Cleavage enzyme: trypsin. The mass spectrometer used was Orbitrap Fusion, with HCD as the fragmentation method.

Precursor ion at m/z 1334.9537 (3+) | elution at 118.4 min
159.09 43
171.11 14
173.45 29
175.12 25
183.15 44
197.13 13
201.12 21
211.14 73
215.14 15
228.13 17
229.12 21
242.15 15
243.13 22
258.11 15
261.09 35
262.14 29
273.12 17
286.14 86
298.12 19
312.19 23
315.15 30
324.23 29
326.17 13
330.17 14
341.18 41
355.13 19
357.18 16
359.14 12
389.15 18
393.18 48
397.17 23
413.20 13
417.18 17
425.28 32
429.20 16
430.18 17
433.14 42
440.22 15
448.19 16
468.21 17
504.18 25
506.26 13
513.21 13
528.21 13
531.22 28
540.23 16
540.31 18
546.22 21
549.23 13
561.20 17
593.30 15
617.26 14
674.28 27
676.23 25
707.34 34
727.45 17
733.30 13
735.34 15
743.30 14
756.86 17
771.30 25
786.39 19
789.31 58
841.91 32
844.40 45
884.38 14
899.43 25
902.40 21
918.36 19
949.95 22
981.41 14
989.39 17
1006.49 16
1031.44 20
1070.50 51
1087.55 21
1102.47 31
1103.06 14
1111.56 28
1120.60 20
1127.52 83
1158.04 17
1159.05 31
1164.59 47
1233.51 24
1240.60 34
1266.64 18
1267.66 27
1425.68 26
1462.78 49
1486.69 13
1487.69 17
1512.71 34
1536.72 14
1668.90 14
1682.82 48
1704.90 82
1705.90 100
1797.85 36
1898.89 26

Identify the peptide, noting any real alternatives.
1. IGDMEQDLEAMSGTMATPLITN[Deamidated]GISGQLGPEHNSIMDK 0.99

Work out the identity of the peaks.
171.11 [b2], 183.15 [PL-CO internal], 197.13 [IT-H2O internal], 201.12 [IS internal], 211.14 [PL internal], 215.14 [IT internal], 229.12 [DL internal], 242.15 [QL internal], 243.13 [LE internal], 258.11 [EQ internal], 261.09 [ME internal], 262.14 [y2], 273.12 [SGQ internal], 286.14 [b3], 312.19 [TPL internal], 324.23 [PLI internal], 330.17 [ITN[Deamidated] internal], 357.18 [QDL internal], 389.15 [MEQ internal], 393.18 [y3], 417.18 [b4], 425.28 [TPLI internal], 429.20 [DLEA internal], 433.14 [GDME internal], 504.18 [DMEQ internal], 506.26 [y4], 528.21 [b5-H2O], 540.31 [PLITN[Deamidated] internal], 546.22 [b5], 593.30 [y5], 674.28 [b6], 707.34 [y6], 756.86 [y14++], 771.30 [b7-H2O], 789.31 [b7], 841.91 [y16++], 844.40 [y7], 884.38 [b8-H2O], 899.43 [y17++], 902.40 [b8], 949.95 [y18++], 1006.49 [y19++], 1031.44 [b9], 1070.50 [y9], 1102.47 [b10], 1103.06 [y21-NH3++], 1111.56 [y21++], 1127.52 [y10], 1233.51 [b11], 1240.60 [y11], 1425.68 [y13], 1512.71 [y14], 1682.82 [y16], 1797.85 [y17], 1898.89 [y18]

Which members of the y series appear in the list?
y2, y3, y4, y5, y6, y7, y9, y10, y11, y13, y14, y16, y17, y18, y19 and y21.

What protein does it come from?
Inner membrane protein CreD (HMPREF0397_1237, D5RDF2), residues 173 to 210.

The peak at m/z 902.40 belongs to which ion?
It is b8 at m/z 902.40: the first 8 residues (IGDMEQDL), charge 1+.

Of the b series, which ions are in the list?
b2, b3, b4, b5, b6, b7, b8, b9, b10 and b11.